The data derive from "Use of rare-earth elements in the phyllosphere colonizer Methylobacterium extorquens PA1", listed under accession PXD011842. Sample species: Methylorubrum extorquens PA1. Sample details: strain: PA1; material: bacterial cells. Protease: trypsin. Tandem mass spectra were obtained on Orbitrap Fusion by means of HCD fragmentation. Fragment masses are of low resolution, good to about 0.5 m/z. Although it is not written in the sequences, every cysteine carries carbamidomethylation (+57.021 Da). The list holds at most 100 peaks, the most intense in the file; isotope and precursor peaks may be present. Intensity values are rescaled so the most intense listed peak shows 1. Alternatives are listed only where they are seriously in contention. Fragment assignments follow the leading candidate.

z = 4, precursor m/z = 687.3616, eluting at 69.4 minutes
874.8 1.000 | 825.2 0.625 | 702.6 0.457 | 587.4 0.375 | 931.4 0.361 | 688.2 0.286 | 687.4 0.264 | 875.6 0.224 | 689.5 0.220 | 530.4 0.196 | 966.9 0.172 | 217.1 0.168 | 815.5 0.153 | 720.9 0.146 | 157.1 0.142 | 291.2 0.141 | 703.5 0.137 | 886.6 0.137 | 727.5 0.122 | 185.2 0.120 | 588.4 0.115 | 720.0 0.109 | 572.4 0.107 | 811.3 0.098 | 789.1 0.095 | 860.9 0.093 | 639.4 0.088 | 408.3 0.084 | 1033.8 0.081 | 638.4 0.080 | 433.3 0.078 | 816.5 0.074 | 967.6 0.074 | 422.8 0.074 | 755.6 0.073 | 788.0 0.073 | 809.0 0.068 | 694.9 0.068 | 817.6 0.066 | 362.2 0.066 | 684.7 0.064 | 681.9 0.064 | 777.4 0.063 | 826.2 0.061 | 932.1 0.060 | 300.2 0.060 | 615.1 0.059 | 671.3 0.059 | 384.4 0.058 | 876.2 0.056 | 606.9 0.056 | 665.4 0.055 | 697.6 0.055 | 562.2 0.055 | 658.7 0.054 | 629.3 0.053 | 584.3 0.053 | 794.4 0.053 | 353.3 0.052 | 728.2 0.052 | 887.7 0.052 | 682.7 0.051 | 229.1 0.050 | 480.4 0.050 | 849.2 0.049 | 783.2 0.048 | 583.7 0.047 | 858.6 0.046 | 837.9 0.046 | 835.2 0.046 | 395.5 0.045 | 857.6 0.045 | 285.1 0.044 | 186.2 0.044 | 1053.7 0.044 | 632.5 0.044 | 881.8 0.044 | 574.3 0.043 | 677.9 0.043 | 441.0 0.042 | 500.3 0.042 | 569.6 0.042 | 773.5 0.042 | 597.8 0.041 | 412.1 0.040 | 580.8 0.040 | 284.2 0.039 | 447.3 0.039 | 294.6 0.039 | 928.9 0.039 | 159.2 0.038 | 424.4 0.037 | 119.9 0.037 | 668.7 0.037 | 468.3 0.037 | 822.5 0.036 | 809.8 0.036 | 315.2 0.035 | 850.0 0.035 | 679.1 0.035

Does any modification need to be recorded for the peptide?
None to report.

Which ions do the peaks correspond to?
ion	m/z
y3 +SGK	291.2
y5 +AA	433.3
y6 +P	530.4
y7 +G	587.4
y8 +D	702.6
y9 +I	815.5
y9(2+)	408.3
y10 +A	886.6
b4	447.3
b13(2+)	720.0
b15(2+) +PL	825.2
b16(2+) +V	874.8
b17(2+) +I	931.4
b18(2+) +A	966.9
b20(3+) +ID	720.9
y7 M+1	588.4
y8 M+1	703.5
y9 M+1	816.5
y10 M+1	887.7

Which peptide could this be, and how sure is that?
MISDDIAVHRDNAPLVIAIDGPAASGK
Estimated confidence: 99%
Not ruled out: nothing close

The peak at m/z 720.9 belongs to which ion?
It is b20(3+) at m/z 720.9: the first 20 residues (MISDDIAVHRDNAPLVIAID), charge 3+.

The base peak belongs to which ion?
The ion at m/z 874.8 is b16(2+), corresponding to the first 16 residues (MISDDIAVHRDNAPLV), charge 2+.

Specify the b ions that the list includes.
b4, b13, b15, b16, b17, b18 and b20.

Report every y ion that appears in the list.
y3, y5, y6, y7, y8, y9 and y10.